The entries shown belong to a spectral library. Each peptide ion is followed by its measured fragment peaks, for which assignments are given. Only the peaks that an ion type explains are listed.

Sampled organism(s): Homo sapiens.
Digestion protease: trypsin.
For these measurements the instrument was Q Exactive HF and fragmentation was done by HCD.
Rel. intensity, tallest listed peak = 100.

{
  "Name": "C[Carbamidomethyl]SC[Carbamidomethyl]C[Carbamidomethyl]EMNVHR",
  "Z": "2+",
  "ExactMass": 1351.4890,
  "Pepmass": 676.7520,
  "MZ": [1105.427,945.397,785.365,656.327,553.221,525.288,411.246,408.101,390.093,312.178,248.070,220.076,175.119,133.043],
  "ab": [38,39,18,15,17,22,14,15,13,24,13,25,100,34],
  "assignment": ["y8","y7","y6","y5","y8++","y4","y3","b3","b3-H2O","y2","b2","a2","y1","a1"]
}
Probability correct: 99%

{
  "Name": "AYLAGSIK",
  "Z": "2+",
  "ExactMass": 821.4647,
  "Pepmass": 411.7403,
  "MZ": [588.370,475.287,404.251,260.197,235.106,207.113,147.113,136.076,130.087,129.102],
  "ab": [23,16,6,6,11,38,20,100,10,25],
  "assignment": ["y6","y5","y4","y2","b2","a2","y1","Imm-Y","y1-NH3","y1-H2O"]
}
Probability correct: 99%

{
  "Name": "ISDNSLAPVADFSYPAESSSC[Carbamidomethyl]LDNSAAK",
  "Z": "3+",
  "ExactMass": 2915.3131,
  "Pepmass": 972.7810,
  "MZ": [1436.633,1419.598,1418.602,1339.588,1299.610,1268.547,1139.498,1108.490,1083.525,1052.474,965.434,897.454,878.406,800.355,718.820,718.369,709.810,701.352,684.324,683.336,617.289,613.288,605.288,588.264,570.250,530.260,517.225,499.213,490.262,385.169,383.191,376.220,317.109,298.139,268.166,237.123,218.150,201.123,197.128,169.133,169.097,147.113,141.102,136.076,129.102,120.081],
  "ab": [89,10,9,19,13,23,56,8,9,37,34,13,25,11,54,12,10,22,20,11,13,8,21,27,18,11,16,16,24,11,39,11,12,39,13,38,13,9,10,11,33,20,19,100,11,37],
  "assignment": ["y14","y14-NH3","y14-H2O","y13","b13-H2O","y12","y11","y21++","b11","y10","y9","b9","y8","y15++","y14++","y7","y14-H2O++","b7","b7-NH3","b7-H2O","internal PVADFS","b6-NH3","y6","y6-NH3","y11++","internal PVADF","b5","b5-H2O","y5","internal PAES","internal PVAD","y4","internal SDN","b3-H2O","internal APV","y5-NH3++","y2","b2","internal PV","internal PV-CO","internal AP","y1","internal AP-CO","Imm-Y","y1-H2O","Imm-F"]
}
Probability correct: 99%

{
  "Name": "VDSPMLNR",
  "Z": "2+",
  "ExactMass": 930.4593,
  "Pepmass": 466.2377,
  "MZ": [832.403,717.369,630.338,533.291,402.246,315.672,215.103,187.108,175.119,158.092,104.053],
  "ab": [36,60,65,45,37,42,59,36,100,30,92],
  "assignment": ["y7","y6","y5","y4","y3","y5++","b2","a2","y1","y1-NH3","Imm-M"]
}
Probability correct: 99%

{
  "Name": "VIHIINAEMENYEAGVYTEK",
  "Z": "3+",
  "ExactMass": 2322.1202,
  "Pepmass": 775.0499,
  "MZ": [1132.574,896.427,890.515,767.392,761.468,696.357,540.266,463.303,377.202,350.219,276.156,258.145,147.113,136.076,130.086,129.103,104.053,102.055],
  "ab": [100,15,20,23,6,12,12,8,11,10,22,17,21,31,7,13,10,10],
  "assignment": ["b10-H2O","y8","b8","y7","b7","y6","y4","b4","y3","b3","y2","y2-H2O","y1","Imm-Y","y1-NH3","y1-H2O","Imm-M","Imm-E"]
}
Probability correct: 99%